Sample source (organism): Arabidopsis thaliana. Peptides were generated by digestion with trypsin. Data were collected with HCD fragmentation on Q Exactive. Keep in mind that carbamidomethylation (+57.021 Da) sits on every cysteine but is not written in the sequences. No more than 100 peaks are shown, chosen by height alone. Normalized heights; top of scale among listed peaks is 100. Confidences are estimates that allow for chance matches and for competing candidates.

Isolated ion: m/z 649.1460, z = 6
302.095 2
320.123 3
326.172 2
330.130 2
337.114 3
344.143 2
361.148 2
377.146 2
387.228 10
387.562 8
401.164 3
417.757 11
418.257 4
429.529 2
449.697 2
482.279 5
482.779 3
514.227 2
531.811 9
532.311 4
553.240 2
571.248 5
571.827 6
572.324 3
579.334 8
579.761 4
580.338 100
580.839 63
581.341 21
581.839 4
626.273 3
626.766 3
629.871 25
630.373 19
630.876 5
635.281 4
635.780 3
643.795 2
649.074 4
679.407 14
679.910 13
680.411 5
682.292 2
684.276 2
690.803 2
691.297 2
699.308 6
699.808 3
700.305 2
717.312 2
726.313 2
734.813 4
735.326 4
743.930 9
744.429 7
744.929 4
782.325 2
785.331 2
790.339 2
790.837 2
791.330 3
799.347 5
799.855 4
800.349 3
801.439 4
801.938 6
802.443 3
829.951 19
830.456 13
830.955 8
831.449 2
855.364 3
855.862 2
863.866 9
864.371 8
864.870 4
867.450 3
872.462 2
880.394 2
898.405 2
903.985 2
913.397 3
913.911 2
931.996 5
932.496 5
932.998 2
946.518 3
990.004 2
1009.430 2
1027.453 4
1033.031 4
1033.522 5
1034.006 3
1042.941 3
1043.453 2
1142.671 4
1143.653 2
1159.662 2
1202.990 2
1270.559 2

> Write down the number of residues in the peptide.
The peptide is 34 residues long.

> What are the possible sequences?
EKHCETLENQQAEEVSDGFGDEVVPVEVRPGHIR
Assignment confidence: almost certain, 99%

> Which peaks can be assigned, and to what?
580.338 is y10^2, 580.839 is y10^2 isotope, 629.871 is y11^2, 581.341 is PVEVR internal, 829.951 is y15^2, 630.373 is y11^2 isotope, 679.407 is y12^2, 830.456 is y15^2 isotope, 679.910 is y12^2 isotope, 417.757 is y7^2, 387.228 is y10^3, 531.811 is y9^2, 743.930 is y13^2, 863.866 is b14^2, 387.562 is y10^3 isotope, 830.955 is y15^2 2nd isotope, 864.371 is b14^2 isotope, 579.334 is y5, 744.429 is y13^2 isotope, 699.308 is b11^2, 801.938 is y14^2 isotope, 571.827 is y10-NH3^2, 630.876 is y11^2 2nd isotope, 680.411 is y12^2 2nd isotope, 482.279 is y4, 799.347 is b13^2, 931.996 is y17^2, 571.248 is b9^2, 932.496 is y17^2 isotope, 532.311 is y9^2 isotope, 799.855 is b13^2 isotope, 734.813 is b12^2, 635.281 is b10^2, 1033.031 is y19^2, 801.439 is y14^2, 864.870 is b14^2 2nd isotope, 1027.453 is b8, 744.929 is y13^2 2nd isotope, 418.257 is y7^2 isotope, 946.518 is y8-NH3, 802.443 is y14^2 2nd isotope, 855.364 is b14-NH3^2, 626.273 is b10-H2O^2, 626.766 is b10-NH3^2, 913.397 is b15^2, 699.808 is b11^2 isotope, 635.780 is b10^2 isotope, 572.324 is y10-NH3^2 isotope, 320.123 is DGF internal, 1042.941 is b18^2, 401.164 is GDEV internal, 690.803 is b11-NH3^2, 790.339 is b13-H2O^2, 785.331 is b6, 726.313 is b12-NH3^2, 514.227 is b8^2, 1159.662 is y10, 302.095 is GDE internal, 855.862 is b14-NH3^2 isotope, 326.172 is PVE internal, 330.130 is AEE internal, 898.405 is b7, 831.449 is y15^2 3rd isotope, 344.143 is DEV internal, 684.276 is b5, 700.305 is b11^2 2nd isotope, 880.394 is b7-H2O, 377.146 is DGFG internal, 790.837 is b13-H2O^2 isotope, 1009.430 is b8-H2O, 932.998 is y17^2 2nd isotope